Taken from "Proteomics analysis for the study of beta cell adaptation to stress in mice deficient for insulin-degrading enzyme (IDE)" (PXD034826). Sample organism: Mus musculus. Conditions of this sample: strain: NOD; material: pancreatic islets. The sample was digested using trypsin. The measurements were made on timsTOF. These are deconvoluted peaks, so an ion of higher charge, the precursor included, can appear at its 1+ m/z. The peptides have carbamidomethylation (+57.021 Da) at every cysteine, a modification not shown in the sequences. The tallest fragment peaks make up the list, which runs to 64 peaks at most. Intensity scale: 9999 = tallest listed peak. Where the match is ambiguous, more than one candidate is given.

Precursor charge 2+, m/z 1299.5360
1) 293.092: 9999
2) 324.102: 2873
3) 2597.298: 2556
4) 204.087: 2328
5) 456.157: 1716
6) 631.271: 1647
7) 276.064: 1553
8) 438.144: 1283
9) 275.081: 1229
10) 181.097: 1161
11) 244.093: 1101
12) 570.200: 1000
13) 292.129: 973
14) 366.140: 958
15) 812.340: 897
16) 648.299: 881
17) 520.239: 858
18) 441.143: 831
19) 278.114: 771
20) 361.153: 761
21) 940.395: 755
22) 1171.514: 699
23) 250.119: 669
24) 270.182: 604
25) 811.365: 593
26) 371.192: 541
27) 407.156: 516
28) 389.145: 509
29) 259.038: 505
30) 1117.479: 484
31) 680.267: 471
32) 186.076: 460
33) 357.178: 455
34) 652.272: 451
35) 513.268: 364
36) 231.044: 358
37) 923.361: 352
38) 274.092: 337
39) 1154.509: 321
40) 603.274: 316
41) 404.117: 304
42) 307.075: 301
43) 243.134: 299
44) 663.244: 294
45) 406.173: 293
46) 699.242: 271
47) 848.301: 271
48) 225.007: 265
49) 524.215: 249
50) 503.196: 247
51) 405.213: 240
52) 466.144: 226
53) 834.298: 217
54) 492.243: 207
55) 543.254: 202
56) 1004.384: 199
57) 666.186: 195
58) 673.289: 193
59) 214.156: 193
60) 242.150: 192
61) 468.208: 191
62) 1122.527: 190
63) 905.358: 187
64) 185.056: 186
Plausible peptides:
- GIVDQCCTSICSLYQLENYCN with an M+1 precursor - 55%
- anything else - 45%
Observed mass: 2597.057 Da (M+1 peak)
Peak annotations: b(3) 270.182; y(2)-18 275.081; y(2)-17 276.064; y(2) 293.092; internal-LEN 357.178; internal-SIC 361.153; internal-QLE 371.192; internal-ENY-18 389.145; internal-LYQ 405.213; internal-ENY 407.156; y(3)-18 438.144; y(3) 456.157; internal-SLYQ 492.243; internal-VDQC 503.196; b(5) 513.268; internal-LENY 520.239; internal-CSLY 524.215; y(4) 570.200; y(5) 699.242; y(7)-17 923.361; y(7) 940.395; b(9)-17 1004.384; b(10)-17 1117.479